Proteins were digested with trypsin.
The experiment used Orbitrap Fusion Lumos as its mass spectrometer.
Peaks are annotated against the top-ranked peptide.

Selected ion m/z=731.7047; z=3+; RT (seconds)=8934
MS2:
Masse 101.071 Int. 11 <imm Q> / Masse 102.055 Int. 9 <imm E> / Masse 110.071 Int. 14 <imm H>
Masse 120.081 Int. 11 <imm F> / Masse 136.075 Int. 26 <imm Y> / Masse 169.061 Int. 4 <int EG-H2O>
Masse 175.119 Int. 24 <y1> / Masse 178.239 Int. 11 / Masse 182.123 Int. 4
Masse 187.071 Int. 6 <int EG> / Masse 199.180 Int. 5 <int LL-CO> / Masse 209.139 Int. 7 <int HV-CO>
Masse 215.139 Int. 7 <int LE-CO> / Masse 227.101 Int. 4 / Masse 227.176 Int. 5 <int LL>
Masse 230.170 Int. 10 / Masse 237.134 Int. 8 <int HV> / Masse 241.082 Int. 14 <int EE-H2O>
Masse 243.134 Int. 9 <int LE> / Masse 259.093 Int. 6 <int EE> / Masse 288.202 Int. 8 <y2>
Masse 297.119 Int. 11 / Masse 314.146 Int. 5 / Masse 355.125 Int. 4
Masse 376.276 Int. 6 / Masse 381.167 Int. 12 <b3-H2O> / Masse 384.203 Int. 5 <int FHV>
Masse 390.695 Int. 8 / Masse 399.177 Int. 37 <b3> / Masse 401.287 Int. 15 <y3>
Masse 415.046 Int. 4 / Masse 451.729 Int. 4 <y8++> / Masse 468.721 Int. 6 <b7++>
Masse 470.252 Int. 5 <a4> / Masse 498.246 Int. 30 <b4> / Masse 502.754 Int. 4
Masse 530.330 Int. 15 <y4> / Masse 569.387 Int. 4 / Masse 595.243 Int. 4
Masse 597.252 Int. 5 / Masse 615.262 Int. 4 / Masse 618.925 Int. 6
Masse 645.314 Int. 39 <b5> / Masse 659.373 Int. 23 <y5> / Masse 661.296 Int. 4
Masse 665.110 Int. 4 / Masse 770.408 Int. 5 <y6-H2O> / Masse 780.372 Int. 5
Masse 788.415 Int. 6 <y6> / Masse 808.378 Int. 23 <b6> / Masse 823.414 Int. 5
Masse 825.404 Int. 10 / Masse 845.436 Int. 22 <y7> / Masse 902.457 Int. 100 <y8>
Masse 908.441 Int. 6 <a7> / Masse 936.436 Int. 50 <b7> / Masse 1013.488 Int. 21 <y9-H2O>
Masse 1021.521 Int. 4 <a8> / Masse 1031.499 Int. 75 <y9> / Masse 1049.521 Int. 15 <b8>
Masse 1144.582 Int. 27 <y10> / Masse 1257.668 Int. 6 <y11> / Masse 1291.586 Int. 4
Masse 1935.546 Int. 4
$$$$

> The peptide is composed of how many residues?
It contains 18 residues.

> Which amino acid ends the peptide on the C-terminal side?
Arginine, R.

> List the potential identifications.
NFHVFYQLLEGGEEELLR (confident)

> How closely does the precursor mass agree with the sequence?
The deviation from the calculated m/z of 731.7040 is +0.9 ppm.

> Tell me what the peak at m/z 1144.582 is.
The peak at m/z 1144.582 is assigned to y10, which represents the last 10 residues (LEGGEEELLR), charge 1+.